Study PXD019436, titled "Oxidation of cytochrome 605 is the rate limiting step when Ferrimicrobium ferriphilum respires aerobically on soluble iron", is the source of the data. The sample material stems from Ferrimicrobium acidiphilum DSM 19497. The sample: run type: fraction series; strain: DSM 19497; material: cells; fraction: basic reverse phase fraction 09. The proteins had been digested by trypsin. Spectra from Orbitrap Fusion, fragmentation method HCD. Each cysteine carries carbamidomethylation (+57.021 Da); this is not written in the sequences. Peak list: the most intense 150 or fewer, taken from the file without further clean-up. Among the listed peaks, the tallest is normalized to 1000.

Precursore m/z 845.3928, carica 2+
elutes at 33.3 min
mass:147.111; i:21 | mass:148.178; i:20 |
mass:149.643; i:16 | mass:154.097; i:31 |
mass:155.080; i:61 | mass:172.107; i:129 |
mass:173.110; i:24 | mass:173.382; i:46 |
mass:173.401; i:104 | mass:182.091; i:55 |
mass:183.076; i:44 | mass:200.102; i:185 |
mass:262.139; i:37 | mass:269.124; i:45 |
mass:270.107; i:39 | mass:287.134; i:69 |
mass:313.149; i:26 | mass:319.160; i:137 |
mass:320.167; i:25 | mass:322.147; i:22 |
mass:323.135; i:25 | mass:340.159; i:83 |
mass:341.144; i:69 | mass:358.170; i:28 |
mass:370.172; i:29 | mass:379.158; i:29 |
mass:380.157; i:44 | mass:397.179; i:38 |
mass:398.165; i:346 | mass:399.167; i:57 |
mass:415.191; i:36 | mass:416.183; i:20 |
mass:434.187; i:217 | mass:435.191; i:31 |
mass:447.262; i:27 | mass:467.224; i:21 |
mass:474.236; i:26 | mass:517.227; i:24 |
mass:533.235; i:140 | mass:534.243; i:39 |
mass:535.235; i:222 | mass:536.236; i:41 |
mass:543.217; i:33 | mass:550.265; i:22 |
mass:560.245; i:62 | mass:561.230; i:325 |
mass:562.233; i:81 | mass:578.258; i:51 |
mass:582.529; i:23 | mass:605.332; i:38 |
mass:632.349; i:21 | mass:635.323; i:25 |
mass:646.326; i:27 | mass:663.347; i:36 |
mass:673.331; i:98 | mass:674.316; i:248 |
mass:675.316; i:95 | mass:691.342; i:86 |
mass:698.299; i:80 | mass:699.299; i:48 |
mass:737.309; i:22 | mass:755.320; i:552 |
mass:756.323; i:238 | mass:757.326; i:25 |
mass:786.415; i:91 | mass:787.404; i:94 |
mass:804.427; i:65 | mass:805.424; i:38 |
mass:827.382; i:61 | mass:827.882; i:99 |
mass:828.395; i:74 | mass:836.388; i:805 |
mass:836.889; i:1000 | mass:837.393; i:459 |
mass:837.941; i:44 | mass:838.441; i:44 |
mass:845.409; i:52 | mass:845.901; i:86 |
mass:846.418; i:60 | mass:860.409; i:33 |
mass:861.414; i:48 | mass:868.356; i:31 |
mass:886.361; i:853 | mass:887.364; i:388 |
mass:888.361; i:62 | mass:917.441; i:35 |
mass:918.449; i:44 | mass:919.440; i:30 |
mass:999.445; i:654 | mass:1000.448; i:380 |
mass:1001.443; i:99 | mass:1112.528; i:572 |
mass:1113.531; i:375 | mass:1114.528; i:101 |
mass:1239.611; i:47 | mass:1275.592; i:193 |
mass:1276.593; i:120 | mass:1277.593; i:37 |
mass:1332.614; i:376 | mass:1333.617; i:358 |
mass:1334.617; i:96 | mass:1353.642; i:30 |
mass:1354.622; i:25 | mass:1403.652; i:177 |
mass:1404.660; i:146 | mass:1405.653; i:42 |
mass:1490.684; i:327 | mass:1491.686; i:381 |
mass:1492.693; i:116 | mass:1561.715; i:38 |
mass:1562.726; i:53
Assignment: QASAGYLIMGYTN[Deamidated]GDK
Posterior probability: 99%
Elemental formula: C73H112N18O26S
Precursor mass error: -0.3 ppm
Species: Ferrimicrobium acidiphilum
Precursor neutral mass: 1688.771 Da
Ion assignments: 147.111 y1; 262.139 y2; 319.160 y3; 434.187 y4; 535.235 y5; 698.299 y6; 755.320 y7; 886.361 y8; 999.445 y9; 1112.528 y10; 1275.592 y11; 1332.614 y12; 1403.652 y13; 1490.684 y14; 1561.715 y15; 200.102 b2; 287.134 b3; 358.170 b4; 415.191 b5; 578.258 b6; 691.342 b7; 804.427 b8; 416.183 y4-H2O; 517.227 y5-H2O; 737.309 y7-H2O; 868.356 y8-H2O; 182.091 b2-H2O; 183.076 b2-NH3; 269.124 b3-H2O; 270.107 b3-NH3; 340.159 b4-H2O; 341.144 b4-NH3; 397.179 b5-H2O; 398.165 b5-NH3; 560.245 b6-H2O; 561.230 b6-NH3; 673.331 b7-H2O; 674.316 b7-NH3; 786.415 b8-H2O; 787.404 b8-NH3; 172.107 a2; 550.265 a6; 663.347 a7; 836.388 precursor-H2O++; 379.158 int SAGY; 447.262 int GYLI; 173.110 a2 M+1; 320.167 y3 M+1; 399.167 b5-NH3 M+1; 435.191 y4 M+1; 536.236 y5 M+1; 562.233 b6-NH3 M+1; 675.316 b7-NH3 M+1; 699.299 y6 M+1; 756.323 y7 M+1; 757.326 y7 M+2; 805.424 b8 M+1; 836.889 precursor-H2O++ M+1; 837.393 precursor-H2O++ M+2; 887.364 y8 M+1; 888.361 y8 M+2; 1000.448 y9 M+1; 1001.443 y9 M+2; 1113.531 y10 M+1; 1114.528 y10 M+2; 1276.593 y11 M+1; 1277.593 y11 M+2; 1333.617 y12 M+1; 1334.617 y12 M+2; 1404.660 y13 M+1; 1405.653 y13 M+2; 1491.686 y14 M+1; 1492.693 y14 M+2; 1562.726 y15 M+1